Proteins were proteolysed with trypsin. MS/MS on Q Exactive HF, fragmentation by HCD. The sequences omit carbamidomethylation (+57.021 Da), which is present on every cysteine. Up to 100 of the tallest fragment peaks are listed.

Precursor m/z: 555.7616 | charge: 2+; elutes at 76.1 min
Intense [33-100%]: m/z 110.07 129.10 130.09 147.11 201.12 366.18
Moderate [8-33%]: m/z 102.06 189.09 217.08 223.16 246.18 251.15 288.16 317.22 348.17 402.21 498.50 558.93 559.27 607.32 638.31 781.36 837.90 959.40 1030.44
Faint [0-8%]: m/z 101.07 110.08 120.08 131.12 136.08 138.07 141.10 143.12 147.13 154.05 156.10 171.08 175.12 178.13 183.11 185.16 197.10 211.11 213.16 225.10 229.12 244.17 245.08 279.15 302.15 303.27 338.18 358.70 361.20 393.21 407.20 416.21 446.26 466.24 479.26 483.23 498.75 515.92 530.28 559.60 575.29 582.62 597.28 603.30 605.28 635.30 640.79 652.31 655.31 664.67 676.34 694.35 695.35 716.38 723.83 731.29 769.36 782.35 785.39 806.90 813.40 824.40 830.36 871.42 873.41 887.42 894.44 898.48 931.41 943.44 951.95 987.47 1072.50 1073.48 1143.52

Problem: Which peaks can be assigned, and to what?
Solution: 147.11 [y1] | 130.09 [y1-NH3] | 129.10 [y1-H2O] | 217.08 [b2] | 102.06 [immonium E] | 189.09 [a2] | 781.36 [y6] | 894.44 [y7] | 244.17 [y2] | 652.31 [y5] | 120.08 [immonium F]

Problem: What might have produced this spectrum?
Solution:
1. SEIECFTPK | 98%
Looks chimeric with: DLHIQSHISENRDEVEAVK, 4+, precursor 555.53. Ions: 229.12 [b2] | 246.18 [y2] | 317.22 [y3] | 366.18 [b3] | 479.26 [b4] | 607.32 [b5] | 694.35 [b6]